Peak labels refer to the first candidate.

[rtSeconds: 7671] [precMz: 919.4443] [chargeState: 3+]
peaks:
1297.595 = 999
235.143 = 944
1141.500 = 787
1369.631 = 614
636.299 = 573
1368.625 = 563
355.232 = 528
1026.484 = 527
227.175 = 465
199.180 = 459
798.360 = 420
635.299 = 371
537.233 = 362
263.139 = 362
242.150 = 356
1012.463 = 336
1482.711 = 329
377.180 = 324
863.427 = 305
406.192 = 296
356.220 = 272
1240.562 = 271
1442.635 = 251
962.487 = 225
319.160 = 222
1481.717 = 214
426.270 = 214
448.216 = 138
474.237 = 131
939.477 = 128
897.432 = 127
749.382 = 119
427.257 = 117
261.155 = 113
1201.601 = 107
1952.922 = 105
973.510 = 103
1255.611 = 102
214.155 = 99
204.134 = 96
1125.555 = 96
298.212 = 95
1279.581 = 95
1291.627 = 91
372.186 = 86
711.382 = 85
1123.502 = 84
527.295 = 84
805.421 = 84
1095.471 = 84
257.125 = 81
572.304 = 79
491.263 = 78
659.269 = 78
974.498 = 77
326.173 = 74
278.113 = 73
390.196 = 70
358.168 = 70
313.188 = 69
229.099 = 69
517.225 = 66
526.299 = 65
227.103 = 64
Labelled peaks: 235.143 -> a2 | 257.125 -> internal NAA | 261.155 -> y2 | 263.139 -> b2 | 358.168 -> internal NAAT | 372.186 -> y3-H2O | 377.180 -> b3 | 390.196 -> y3 | 448.216 -> b4 | 474.237 -> internal NIVM(ox) | 537.233 -> y4 | 572.304 -> y5-CH4SO | 636.299 -> y5 | 659.269 -> internal PMISDD | 749.382 -> y6 | 805.421 -> b8 | 863.427 -> y7 | 962.487 -> y8-CH4SO | 973.510 -> b10 | 1026.484 -> y8 | 1125.555 -> y9 | 1201.601 -> b12 | 1442.635 -> y12
Leading candidate: YVNAATGKPAPMISDDVYNIVM(ox)ENK (very strong, 99%)
Elemental formula: C120H190N30O40S2
Intensity explained: 35%
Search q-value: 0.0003
Source protein: Ribonucleoside-diphosphate reductase large chain 1 (RNR1, P21524)
Neutral mass: 2755.311 Da
Order not fixed by the main ion series: Y1-V2, A5-K8, P9-A10, P11-M12, S14-D16, N24-K25

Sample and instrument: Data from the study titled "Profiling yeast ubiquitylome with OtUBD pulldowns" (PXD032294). Organism of origin: Saccharomyces cerevisiae. Recorded for this sample: material: whole cell lysate, affinity pulldown eluate; medium: YPD; time: mid-exponential phase. Digestion: trypsin. Instrument | Q Exactive.